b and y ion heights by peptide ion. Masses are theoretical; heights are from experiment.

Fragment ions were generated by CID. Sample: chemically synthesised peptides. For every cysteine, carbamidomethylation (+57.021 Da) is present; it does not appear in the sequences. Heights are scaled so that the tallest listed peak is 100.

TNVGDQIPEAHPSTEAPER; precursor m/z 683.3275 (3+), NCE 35
216.098 7 b2
315.166 6 b3
443.717 1 y8++
472.251 2 y4
487.215 4 b5
512.246 2 y9++
547.765 8 y10++
581.778 2 b11++
612.286 21 y11++
615.273 3 b6
660.813 55 y12++
673.820 3 b13++
717.355 21 y13++
728.357 9 b7
781.384 16 y14++
789.374 1 y7
838.897 15 y15++
867.408 100 y16++
886.427 6 y8
916.942 53 y17++
937.432 1 b18++
954.453 1 b9
1320.618 1 y12

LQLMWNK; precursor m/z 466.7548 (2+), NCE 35
242.150 37 b2
261.156 2 y2
355.234 13 b3
410.213 7 y6++
447.235 10 y3
486.274 3 b4
578.276 20 y4
672.354 2 b5
691.360 100 y5
786.397 2 b6
819.418 3 y6

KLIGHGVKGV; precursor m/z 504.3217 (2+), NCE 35
175.108 2 y2
242.186 7 b2
298.679 4 y6++
303.203 20 y3
303.690 3 b6++
327.190 4 y7++
353.224 3 b7++
355.270 14 b3
383.732 9 y8++
402.271 3 y4
412.292 7 b4
417.271 100 b8++
440.274 21 y9++
445.782 31 b9++
459.293 18 y5
549.351 18 b5
596.352 11 y6
606.372 3 b6
653.373 34 y7
705.441 57 b7
766.457 40 y8
833.536 7 b8
879.541 27 y9

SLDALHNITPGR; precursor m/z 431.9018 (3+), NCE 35
201.123 7 b2
316.150 2 b3
329.193 7 y3
397.717 1 y7++
454.259 4 y8++
483.256 7 b9++
489.778 4 y9++
547.291 100 y10++

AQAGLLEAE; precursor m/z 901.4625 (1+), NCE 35
441.246 10 b5
461.224 5 y4
554.330 29 b6
574.308 2 y5
631.330 8 y6
683.372 73 b7
702.367 38 y7
754.409 100 b8
830.425 1 y8

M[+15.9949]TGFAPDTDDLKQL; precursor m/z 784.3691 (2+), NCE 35
249.090 4 b2
260.160 6 y2
306.112 3 b3
388.255 14 y3
453.180 9 b4
501.340 6 y4
522.764 6 y9++
524.217 17 b5
616.366 7 y5
654.792 20 b12++
660.328 4 y12++
710.851 14 y13++
718.822 39 b13++
731.393 6 y6
736.297 4 b7
832.441 10 y7
837.345 7 b8
947.468 3 y8
952.372 4 b9
1044.521 100 y9
1067.399 7 b10
1115.558 31 y10
1180.483 34 b11
1262.626 6 y11
1308.578 27 b12
1319.648 10 y12

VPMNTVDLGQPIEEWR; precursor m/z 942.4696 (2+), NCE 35
361.198 11 y2
442.212 3 b4
490.241 9 y3
543.260 9 b5
619.283 14 y4
642.328 8 b6
732.367 3 y5
757.355 21 b7
778.889 1 y13++
829.420 100 y6
844.409 2 y14++
870.439 11 b8
892.935 26 y15++
927.460 4 b9
957.479 13 y7
1014.500 73 y8
1055.519 28 b10
1127.584 33 y9
1242.611 49 y10
1265.656 5 b12
1341.680 18 y11
1394.698 3 b13
1442.727 9 y12
1523.741 5 b14
1556.770 6 y13
1687.811 5 y14
1709.820 2 b15

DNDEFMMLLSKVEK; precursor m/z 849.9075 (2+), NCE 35
276.155 6 y2
345.104 9 b3
375.224 18 y3
474.147 12 b4
503.319 13 y4
539.804 2 y9++
590.351 58 y5
613.338 8 y10++
621.215 8 b5
662.799 1 b11++
677.859 45 y11++
703.435 61 y6
735.373 27 y12++
752.256 12 b6
776.855 2 b13++
792.394 100 y13++
816.519 60 y7
883.296 9 b7
947.559 65 y8
996.380 14 b8
1078.600 71 y9
1109.464 11 b9
1196.496 8 b10
1225.668 51 y10
1324.591 4 b11
1354.711 8 y11
1423.660 19 b12
1469.738 4 y12
1552.702 17 b13

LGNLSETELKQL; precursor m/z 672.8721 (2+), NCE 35
260.160 21 y2
285.156 16 b3
388.255 37 y3
398.240 14 b4
485.272 6 b5
501.340 21 y4
530.798 1 y9++
543.295 7 b10++
587.819 3 y10++
607.325 73 b11++
614.314 10 b6
616.330 9 y11++
630.382 14 y5
715.362 5 b7
731.430 26 y6
844.405 17 b8
860.472 22 y7
947.504 57 y8
957.489 43 b9
1060.589 7 y9
1085.584 100 b10
1174.631 2 y10
1213.642 5 b11
1231.653 3 y11

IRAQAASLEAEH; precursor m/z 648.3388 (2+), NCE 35
270.192 3 b2
285.119 4 y2
341.230 1 b3
356.156 10 y3
406.243 1 b8++
469.288 4 b4
470.764 4 b9++
485.199 6 y4
506.283 3 b10++
540.325 4 b5
570.804 4 b11++
591.797 2 y11++
598.283 6 y5
611.362 11 b6
685.315 6 y6
698.394 8 b7
756.352 4 y7
811.478 15 b8
827.389 4 y8
940.521 36 b9
1011.558 26 b10
1026.485 6 y10
1140.601 100 b11

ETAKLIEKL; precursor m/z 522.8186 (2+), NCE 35
260.197 50 y2
389.239 33 y3
407.773 17 y7++
457.271 100 b8++
458.297 67 y8++
502.324 33 y4
615.408 50 y5
656.398 33 b6
743.503 17 y6
785.440 67 b7
814.540 33 y7
913.535 17 b8

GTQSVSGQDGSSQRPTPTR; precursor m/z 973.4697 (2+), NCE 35
373.219 4 y3
374.167 1 b4
473.235 3 b5
543.786 36 y10++
560.267 3 b6
571.320 28 y5
601.300 2 y11++
617.289 2 b7
665.329 1 y12++
693.840 3 y13++
727.421 5 y6
737.356 4 y14++
745.348 2 b8
786.890 4 y15++
830.406 7 y16++
855.480 3 y7
860.374 19 b9
886.414 7 b18++
894.435 4 y17++
942.512 18 y8
1029.544 1 y9
1086.565 100 y10
1201.592 3 y11
1375.620 17 b14
1473.704 2 y14
1573.720 4 b16
1771.821 4 b18

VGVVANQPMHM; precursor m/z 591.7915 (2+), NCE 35
256.166 17 b3
287.117 7 y2
355.234 10 b4
418.158 2 y3
426.271 14 b5
464.212 8 y8++
513.747 14 y9++
515.211 100 y4
517.266 9 b10++
540.314 6 b6
542.257 3 y10++
643.269 9 y5
668.373 22 b7
757.312 54 y6
828.349 71 y7
896.466 3 b9
927.418 34 y8
1026.486 2 y9
1083.507 2 y10

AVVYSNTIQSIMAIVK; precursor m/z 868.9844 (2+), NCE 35
246.181 5 y2
270.181 6 b3
359.265 15 y3
430.302 28 y4
433.245 10 b4
520.277 11 b5
561.343 46 y5
634.320 6 b6
652.866 5 y12++
674.427 15 y6
734.397 49 y13++
735.367 20 b7
761.459 56 y7
783.932 68 y14++
833.466 6 y15++
848.451 28 b8
889.518 100 y8
976.510 20 b9
1002.602 56 y9
1063.542 12 b10
1103.649 35 y10
1176.626 12 b11
1217.692 48 y11
1304.724 63 y12
1307.666 22 b12
1378.703 19 b13
1467.788 32 y13
1491.788 54 b14
1566.856 2 y14
1590.856 20 b15